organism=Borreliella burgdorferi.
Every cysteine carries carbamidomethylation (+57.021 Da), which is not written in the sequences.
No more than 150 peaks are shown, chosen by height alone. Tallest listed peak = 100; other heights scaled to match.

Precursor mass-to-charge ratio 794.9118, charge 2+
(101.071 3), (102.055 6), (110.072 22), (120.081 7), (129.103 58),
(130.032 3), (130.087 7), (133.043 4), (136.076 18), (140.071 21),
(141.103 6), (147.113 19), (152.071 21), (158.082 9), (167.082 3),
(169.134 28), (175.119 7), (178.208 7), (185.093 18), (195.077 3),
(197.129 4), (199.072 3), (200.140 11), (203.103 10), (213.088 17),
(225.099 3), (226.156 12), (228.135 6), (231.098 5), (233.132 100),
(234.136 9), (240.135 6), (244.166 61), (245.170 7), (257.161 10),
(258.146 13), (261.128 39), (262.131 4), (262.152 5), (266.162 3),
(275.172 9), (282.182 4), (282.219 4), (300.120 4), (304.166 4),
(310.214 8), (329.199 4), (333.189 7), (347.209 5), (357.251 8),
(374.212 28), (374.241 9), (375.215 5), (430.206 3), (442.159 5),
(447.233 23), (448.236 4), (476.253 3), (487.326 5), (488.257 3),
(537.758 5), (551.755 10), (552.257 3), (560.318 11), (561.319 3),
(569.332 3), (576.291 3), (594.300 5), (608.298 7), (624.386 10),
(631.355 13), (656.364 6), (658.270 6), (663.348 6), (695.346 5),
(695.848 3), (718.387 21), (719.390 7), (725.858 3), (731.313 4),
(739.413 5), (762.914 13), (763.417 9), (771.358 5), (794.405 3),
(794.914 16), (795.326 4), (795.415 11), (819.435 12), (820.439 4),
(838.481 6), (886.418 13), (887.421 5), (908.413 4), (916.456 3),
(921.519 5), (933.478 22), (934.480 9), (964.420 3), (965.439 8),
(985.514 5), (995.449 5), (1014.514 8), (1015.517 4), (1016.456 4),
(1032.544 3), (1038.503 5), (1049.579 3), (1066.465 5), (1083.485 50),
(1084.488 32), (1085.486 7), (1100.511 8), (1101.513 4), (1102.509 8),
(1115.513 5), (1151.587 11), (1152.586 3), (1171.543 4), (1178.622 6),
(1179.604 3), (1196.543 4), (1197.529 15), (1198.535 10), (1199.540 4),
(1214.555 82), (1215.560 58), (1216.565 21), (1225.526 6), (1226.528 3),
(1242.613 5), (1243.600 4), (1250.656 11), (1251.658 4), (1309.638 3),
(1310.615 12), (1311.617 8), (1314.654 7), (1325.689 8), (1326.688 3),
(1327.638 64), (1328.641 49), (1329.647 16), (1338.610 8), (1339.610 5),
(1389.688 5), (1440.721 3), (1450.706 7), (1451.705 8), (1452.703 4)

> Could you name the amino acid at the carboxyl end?
The residue is lysine (K).

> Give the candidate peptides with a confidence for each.
AKFEQM[Oxidation]VDHLVQK
Match confidence: confident, 99%
Other contenders: nothing close

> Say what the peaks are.
101.071 -> Imm-Q, 102.055 -> Imm-E, 110.072 -> Imm-H, 120.081 -> Imm-F, 129.103 -> y1-H2O+, 130.087 -> y1-NH3+, 147.113 -> y1+, 200.140 -> b2+, 257.161 -> y2-H2O+, 258.146 -> y2-NH3+, 275.172 -> y2+, 329.199 -> b3-H2O+, 347.209 -> b3+, 374.241 -> y3+, 476.253 -> b4+, 487.326 -> y4+, 551.755 -> b9++, 552.257 -> b9++ isotope, 608.298 -> b10++, 624.386 -> y5+, 663.348 -> y11-CH4SO++, 695.346 -> y11++, 695.848 -> y11++ isotope, 739.413 -> y6+, 762.914 -> precursor-CH4SO++, 763.417 -> precursor-CH4SO++ isotope, 794.914 -> precursor++, 795.415 -> precursor++ isotope, 838.481 -> y7+, 921.519 -> y8-CH4SO+, 965.439 -> b8+, 985.514 -> y8+, 1038.503 -> b9-CH4SO+, 1049.579 -> y9-CH4SO+, 1102.509 -> b9+, 1151.587 -> b10-CH4SO+, 1152.586 -> b10-CH4SO+ isotope, 1178.622 -> y10-CH4SO+, 1242.613 -> y10+, 1243.600 -> y10+ isotope, 1250.656 -> b11-CH4SO+, 1251.658 -> b11-CH4SO+ isotope, 1314.654 -> b11+, 1325.689 -> y11-CH4SO+, 1326.688 -> y11-CH4SO+ isotope, 1389.688 -> y11+